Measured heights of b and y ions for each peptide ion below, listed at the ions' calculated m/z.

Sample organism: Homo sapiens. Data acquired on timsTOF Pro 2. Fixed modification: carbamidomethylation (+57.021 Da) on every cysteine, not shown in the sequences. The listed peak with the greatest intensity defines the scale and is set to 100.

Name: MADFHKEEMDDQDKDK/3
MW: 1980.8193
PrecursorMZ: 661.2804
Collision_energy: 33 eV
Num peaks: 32
318.112 26 b3
374.677 34 y6++
390.235 22 y3
465.180 43 b4
494.713 38 b8++
497.711 47 y8++
505.262 38 y4
560.234 27 b9++
562.232 20 y9++
602.239 19 b5
617.747 34 b10++
626.754 19 y10++
633.320 43 y5
675.260 20 b11++
690.801 34 y11++
730.334 30 b6
748.347 34 y6
759.330 35 y12++
832.865 54 y13++
859.377 20 b7
860.851 21 b14++
863.374 21 y7
890.378 39 y14++
918.364 24 b15++
925.897 100 y15++
988.419 24 b8
994.415 22 y8
1119.460 16 b9
1123.457 5 y9
1234.487 29 b10
1252.500 38 y10
1380.595 11 y11

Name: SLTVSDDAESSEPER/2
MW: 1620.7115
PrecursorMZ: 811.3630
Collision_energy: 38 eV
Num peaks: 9
401.214 100 y3
704.321 36 y6
833.364 30 y7
904.401 47 y8
1019.428 64 y9
1134.455 36 y10
1221.487 36 y11
1221.512 34 b12
1320.555 63 y12

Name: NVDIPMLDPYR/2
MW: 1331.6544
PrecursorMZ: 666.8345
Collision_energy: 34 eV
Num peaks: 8
329.146 77 b3
435.235 84 y3
442.230 88 b4
794.387 68 y6
891.439 81 y7
1004.523 52 y8
1119.550 100 y9
1218.619 31 y10

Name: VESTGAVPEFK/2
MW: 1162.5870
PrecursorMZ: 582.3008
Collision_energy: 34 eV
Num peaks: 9
294.181 53 y2
316.150 69 b3
520.277 100 y4
619.345 93 y5
644.325 70 b7
690.382 45 y6
747.404 55 y7
848.451 67 y8
935.483 36 y9

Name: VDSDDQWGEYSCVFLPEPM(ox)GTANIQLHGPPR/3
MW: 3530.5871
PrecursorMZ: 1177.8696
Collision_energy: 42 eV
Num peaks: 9
426.246 58 y4
660.247 48 b6
676.389 62 y6
752.888 74 y14++
865.936 83 y16++
917.532 98 y8
922.478 84 y17++
1031.574 51 y9
1169.078 100 y21++

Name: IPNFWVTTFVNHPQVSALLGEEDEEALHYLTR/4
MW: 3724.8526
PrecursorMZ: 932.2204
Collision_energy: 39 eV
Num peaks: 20
472.255 42 b4
501.772 100 y8++
623.807 91 y10++
658.335 66 b5
689.373 77 y5
728.872 47 b12++
757.403 49 b6
802.457 40 y6
841.428 57 b14++
858.451 50 b7
873.494 64 y7
894.444 74 y15++
934.478 64 b16++
959.499 39 b8
973.479 84 y17++
1026.539 73 b18++
1083.081 44 b19++
1135.569 28 y20++
1176.113 58 b21++
1427.190 31 b25++